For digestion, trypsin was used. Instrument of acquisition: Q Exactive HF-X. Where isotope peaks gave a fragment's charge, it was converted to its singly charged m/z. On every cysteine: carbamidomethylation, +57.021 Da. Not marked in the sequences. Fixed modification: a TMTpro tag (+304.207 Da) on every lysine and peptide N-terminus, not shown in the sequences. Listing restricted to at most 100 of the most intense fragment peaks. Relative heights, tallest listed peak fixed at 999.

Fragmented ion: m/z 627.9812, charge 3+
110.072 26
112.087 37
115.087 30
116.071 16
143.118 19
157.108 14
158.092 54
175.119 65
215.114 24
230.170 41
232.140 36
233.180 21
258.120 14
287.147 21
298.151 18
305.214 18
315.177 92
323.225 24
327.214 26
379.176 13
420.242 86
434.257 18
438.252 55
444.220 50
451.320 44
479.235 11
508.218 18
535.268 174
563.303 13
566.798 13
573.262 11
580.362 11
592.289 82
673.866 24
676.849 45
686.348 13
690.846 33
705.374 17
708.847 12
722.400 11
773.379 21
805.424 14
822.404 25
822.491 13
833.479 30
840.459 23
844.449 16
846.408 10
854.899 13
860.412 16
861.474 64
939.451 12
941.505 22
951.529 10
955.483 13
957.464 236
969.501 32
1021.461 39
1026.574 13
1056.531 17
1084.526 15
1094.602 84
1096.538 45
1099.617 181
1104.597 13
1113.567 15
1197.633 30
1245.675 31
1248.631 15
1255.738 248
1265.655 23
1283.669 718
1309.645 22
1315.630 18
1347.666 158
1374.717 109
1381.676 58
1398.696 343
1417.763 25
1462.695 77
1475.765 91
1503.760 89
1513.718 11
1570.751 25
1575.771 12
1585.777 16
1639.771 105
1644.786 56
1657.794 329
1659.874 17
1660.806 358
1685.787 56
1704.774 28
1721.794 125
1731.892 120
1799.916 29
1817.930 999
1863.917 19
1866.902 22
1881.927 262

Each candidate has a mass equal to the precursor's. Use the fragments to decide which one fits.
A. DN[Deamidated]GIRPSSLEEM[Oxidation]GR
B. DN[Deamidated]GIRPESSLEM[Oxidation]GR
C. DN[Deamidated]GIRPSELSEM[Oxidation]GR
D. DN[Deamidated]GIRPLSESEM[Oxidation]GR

The answer is A. Totals of matched b and y ions: 16 for A, 14 for B, 14 for C and 14 for D.

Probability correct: 99%
Ions assigned:
y12-CH4SO: 1283.669
y13-CH4SO: 1398.696
p: 1881.927
y9-CH4SO: 957.464
b2: 535.268
y12: 1347.666
b10: 1374.717
y3-CH4SO: 315.177
a11: 1475.765
b11: 1503.760
b1: 420.242
b3: 592.289
y13: 1462.695
y1: 175.119
b5: 861.474
y1-NH3: 158.092
y4-CH4SO: 444.220
y9: 1021.461
R-NH3 immonium: 112.087
y2: 232.140
b9: 1245.675
a5: 833.479
y2-NH3: 215.114
b6-NH3: 941.505
y7-CH4SO: 773.379
y4: 508.218
tag ion: 305.214
b4: 705.374
y8-CH4SO: 860.412
b5-NH3: 844.449
y10-CH4SO: 1113.567
y1-H2O: 157.108
b8²⁺: 566.798
y3: 379.176
y6-CH4SO: 686.348
y5-CH4SO: 573.262